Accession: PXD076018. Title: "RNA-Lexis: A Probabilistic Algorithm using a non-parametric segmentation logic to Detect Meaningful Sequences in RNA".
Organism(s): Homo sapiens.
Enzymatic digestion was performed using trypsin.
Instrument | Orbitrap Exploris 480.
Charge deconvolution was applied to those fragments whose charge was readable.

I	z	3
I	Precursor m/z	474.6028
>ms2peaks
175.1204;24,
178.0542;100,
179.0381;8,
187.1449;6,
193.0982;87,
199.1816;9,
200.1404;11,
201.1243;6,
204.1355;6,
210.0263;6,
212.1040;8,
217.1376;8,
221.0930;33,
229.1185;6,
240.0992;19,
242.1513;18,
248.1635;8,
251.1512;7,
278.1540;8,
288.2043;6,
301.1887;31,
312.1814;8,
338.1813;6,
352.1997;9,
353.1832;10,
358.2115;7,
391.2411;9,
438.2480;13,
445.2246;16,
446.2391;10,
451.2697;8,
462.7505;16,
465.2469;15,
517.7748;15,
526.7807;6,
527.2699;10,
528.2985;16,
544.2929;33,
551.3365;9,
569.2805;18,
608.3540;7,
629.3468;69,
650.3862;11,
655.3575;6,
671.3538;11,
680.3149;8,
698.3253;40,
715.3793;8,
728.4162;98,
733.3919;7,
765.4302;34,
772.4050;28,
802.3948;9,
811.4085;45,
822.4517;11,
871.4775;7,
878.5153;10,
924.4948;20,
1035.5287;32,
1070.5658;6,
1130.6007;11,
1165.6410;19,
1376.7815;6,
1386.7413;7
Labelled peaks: 204.1355: y(2) +GK, 301.1887: y(3) +P, 438.2480: y(4) +H, 551.3365: y(5) +L, 765.4302: y(7) +DV, 878.5153: y(8) +I, 1165.6410: y(10) +M[Carbamidomethyl]V, 445.2246: b(3) +KQM[Carbamidomethyl], 544.2929: b(4) +V, 772.4050: b(6) +ID, 871.4775: b(7) +V, 527.2699: b(4)-NH3, 629.3468: b(11)-H2O^2, 465.2469: int. DVLH
Interpretation: KQM[Carbamidomethyl]VIDVLHPGK (possible); else K[Carbamidomethyl]QMVIDVLHPGK (unlikely); else [Carbamidomethyl]-KQMVIDVLHPGK (unlikely)
Localization is not certain.
Taxon: Homo sapiens